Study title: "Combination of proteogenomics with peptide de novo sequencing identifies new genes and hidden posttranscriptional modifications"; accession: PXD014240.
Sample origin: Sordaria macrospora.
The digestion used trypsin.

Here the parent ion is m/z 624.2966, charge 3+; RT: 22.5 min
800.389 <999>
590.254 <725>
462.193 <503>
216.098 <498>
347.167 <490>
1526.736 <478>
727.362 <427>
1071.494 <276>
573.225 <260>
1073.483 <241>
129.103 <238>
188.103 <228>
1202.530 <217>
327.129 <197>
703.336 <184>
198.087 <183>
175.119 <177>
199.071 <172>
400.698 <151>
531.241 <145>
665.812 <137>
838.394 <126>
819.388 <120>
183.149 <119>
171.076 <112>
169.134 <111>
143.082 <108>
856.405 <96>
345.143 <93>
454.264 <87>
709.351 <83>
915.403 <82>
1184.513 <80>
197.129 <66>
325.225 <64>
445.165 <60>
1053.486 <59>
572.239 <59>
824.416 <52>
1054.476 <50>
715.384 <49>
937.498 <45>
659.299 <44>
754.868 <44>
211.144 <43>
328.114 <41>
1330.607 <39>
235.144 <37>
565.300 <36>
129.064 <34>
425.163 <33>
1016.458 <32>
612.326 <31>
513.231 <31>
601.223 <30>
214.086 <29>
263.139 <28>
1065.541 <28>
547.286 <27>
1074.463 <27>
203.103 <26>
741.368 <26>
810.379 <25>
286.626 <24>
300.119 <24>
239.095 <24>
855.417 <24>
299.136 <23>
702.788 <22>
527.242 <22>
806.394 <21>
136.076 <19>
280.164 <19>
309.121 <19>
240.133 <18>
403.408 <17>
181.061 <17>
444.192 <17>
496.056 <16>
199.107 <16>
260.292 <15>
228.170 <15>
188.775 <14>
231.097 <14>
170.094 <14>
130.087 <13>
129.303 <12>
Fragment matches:
175.12  y1 +R
347.17  y3 +GD
462.19  y4 +N(deam)
590.25  y5 +Q
703.34  y6 +L
800.39  y7 +P
400.70  y7++
1016.46  y9 +TD
1073.48  y10 +G
1202.53  y11 +E
1330.61  y12 +K
665.81  y12++
1526.74  y14 +PV
216.10  b2 +NT
345.14  b3 +E
855.42  b8
1071.49  b10 +TD
445.17  y4-NH3
572.24  y5-H2O
573.23  y5-NH3
286.63  y5-H2O++
1184.51  y11-H2O
754.87  y14-H2O++
819.39  y15-H2O++
198.09  b2-H2O
199.07  b2-NH3
327.13  b3-H2O
328.11  b3-NH3
425.16  b4-NH3
838.39  b8-NH3
1053.49  b10-H2O
1054.48  b10-NH3
527.24  b10-H2O++
188.10  a2
169.13  int(PV-CO)
183.15  int(PL-CO)
197.13  int(PV)
203.10  int(TE-CO)
211.14  int(PL)
228.17  int(VK)
231.10  int(TE)
325.23  int(PVK)
454.26  int(EPVK)
First choice: NTEPVKEGTDPLQN(deam)GDR (99%)
Monoisotopic mass: 1869.8704 Da; Precursor error: -1.3 ppm; Cleavages seen: 12 of 16; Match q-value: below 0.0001; Source protein: GRIP domain-containing protein (SMACR_06837, A0A8S8ZL06); Position in protein: 115-131; Organism: Sordaria macrospora; Order not shown by the fragments: N1-T2, P4-V5, T9-D10, G15-D16